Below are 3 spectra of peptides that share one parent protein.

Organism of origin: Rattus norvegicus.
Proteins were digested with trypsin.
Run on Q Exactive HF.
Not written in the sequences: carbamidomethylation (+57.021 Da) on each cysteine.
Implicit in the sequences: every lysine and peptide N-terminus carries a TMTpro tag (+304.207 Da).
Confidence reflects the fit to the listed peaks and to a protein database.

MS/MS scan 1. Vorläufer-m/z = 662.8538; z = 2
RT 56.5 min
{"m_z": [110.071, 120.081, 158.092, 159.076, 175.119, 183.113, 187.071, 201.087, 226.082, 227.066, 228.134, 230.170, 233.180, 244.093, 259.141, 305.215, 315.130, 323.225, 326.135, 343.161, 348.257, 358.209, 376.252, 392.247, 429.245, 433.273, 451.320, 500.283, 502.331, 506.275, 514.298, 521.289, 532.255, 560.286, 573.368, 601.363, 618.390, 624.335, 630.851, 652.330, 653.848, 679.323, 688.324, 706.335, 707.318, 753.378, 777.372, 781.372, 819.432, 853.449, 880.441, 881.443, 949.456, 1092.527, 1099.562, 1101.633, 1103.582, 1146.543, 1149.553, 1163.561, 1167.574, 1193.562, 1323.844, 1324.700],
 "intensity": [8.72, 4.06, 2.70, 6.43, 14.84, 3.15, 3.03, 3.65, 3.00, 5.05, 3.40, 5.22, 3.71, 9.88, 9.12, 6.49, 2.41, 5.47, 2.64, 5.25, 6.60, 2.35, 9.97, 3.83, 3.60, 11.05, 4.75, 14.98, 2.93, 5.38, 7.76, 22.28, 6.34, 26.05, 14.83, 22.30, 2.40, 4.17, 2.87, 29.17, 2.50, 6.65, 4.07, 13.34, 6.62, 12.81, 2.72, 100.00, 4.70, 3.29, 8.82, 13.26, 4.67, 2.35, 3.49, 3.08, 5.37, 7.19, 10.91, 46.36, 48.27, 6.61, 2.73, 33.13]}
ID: AGPAW[Dioxidation]MVTR
Chance of being right: 90%
Matched peaks: 175.119 [y1 +R]; 506.275 [y4 +MVT]; 949.456 [y8]; 376.252 [b1 +A]; 433.273 [b2 +G]; 601.363 [b4 +PA]; 819.432 [b5 +W[Dioxidation]]; 158.092 [y1-NH3]; 259.141 [y2-NH3]; 358.209 [y3-NH3]; 706.335 [y5-H2O]; 707.318 [y5-NH3]; 777.372 [y6-H2O]; 348.257 [a1]; 502.331 [a3]; 573.368 [a4]; 653.848 [parent-H2O²⁺]; 1324.700 [parent]; 305.215 [intact tag]

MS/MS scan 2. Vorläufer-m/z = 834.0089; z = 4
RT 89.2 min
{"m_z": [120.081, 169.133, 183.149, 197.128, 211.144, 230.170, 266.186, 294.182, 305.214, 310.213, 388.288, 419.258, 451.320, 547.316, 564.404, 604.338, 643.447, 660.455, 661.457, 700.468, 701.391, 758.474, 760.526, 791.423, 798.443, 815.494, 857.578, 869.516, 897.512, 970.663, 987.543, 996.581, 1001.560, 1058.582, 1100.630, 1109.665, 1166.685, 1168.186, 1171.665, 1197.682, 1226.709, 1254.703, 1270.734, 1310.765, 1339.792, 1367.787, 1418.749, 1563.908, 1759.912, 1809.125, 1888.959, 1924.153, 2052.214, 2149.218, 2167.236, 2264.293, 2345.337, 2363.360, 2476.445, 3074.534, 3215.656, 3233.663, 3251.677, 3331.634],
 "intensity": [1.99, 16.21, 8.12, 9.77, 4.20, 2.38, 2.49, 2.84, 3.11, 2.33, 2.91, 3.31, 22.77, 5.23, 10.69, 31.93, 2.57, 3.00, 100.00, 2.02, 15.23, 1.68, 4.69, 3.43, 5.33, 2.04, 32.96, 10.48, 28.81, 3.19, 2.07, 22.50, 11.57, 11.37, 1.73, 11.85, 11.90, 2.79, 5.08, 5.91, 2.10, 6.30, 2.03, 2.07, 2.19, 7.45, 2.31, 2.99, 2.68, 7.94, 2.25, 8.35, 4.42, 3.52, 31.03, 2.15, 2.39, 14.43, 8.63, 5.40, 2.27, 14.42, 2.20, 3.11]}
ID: NQGPPVVLGPIKN[Deamidated]QDPVIPVPLK
Chance of being right: 95%
Matched peaks: 451.320 [y1 +K]; 564.404 [y2 +L]; 661.457 [y3 +P]; 760.526 [y4 +V]; 857.578 [y5 +P]; 970.663 [y6 +I]; 419.258 [b1 +N]; 547.316 [b2 +Q]; 604.338 [b3 +G]; 701.391 [b4 +P]; 798.443 [b5 +P]; 897.512 [b6 +V]; 996.581 [b7 +V]; 1109.665 [b8 +L]; 1166.685 [b9 +G]; 1809.125 [b12 +PIK]; 1924.153 [b13 +N[Deamidated]]; 2052.214 [b14 +Q]; 2167.236 [b15 +D]; 2264.293 [b16 +P]; 2363.360 [b17 +V]; 2476.445 [b18 +I]; 643.447 [y3-H2O]; 2149.218 [b15-H2O]; 2345.337 [b17-H2O]; 869.516 [a6]; 169.133 [internal PV-CO]; 183.149 [internal PI-CO]; 197.128 [internal PV]; 211.144 [internal PI]; 294.182 [internal PPV]; 310.213 [internal PVI]; 700.468 [internal GPIK]; 758.474 [internal PIKN[Deamidated]]; 791.423 [internal KN[Deamidated]QD]; 1001.560 [internal PIKN[Deamidated]QD]; 305.214 [intact tag]

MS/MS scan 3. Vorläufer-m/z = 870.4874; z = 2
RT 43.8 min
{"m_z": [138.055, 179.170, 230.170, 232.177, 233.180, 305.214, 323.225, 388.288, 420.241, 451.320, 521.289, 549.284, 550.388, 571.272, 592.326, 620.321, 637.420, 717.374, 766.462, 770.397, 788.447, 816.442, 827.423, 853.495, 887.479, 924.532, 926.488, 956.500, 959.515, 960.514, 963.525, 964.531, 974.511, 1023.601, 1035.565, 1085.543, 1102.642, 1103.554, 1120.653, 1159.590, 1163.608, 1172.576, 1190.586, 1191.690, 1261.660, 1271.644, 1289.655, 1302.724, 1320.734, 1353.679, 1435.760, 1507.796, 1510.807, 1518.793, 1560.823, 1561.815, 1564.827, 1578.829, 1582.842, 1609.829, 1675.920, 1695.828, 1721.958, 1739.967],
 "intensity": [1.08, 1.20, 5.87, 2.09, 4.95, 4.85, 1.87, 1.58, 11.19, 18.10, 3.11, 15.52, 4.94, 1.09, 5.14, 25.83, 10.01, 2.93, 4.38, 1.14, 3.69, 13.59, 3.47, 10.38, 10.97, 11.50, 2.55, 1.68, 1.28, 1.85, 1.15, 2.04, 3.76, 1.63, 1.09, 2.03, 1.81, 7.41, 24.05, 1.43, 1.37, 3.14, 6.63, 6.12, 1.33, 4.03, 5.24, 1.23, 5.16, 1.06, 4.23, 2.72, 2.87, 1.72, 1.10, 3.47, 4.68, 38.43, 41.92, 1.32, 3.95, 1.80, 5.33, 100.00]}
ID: N[Deamidated]EAPVASESVK
Chance of being right: 99%
Matched peaks: 451.320 [y1 +K]; 550.388 [y2 +V]; 637.420 [y3 +S]; 766.462 [y4 +E]; 853.495 [y5 +S]; 924.532 [y6 +A]; 1023.601 [y7 +V]; 1120.653 [y8 +P]; 1191.690 [y9 +A]; 1320.734 [y10 +E]; 420.241 [b1 +N[Deamidated]]; 549.284 [b2 +E]; 620.321 [b3 +A]; 717.374 [b4 +P]; 816.442 [b5 +V]; 887.479 [b6 +A]; 974.511 [b7 +S]; 1103.554 [b8 +E]; 1190.586 [b9 +S]; 1289.655 [b10 +V]; 1102.642 [y8-H2O]; 1302.724 [y10-H2O]; 956.500 [b7-H2O]; 1085.543 [b8-H2O]; 1172.576 [b9-H2O]; 1271.644 [b10-H2O]; 521.289 [a2]; 592.326 [a3]; 788.447 [a5]; 1261.660 [a10]; 1739.967 [parent]; 571.272 [internal PVASES]; 305.214 [intact tag]

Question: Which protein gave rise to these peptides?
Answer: Microtubule-associated protein 6 (Map6, Q63560).

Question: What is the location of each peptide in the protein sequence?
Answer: AGPAWMVTR (239-247), NEAPVASESVK (802-812), NQGPPVVLGPIKNQDPVIPVPLK (875-897).

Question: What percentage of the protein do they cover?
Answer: 43 of 952 residues covered (5%).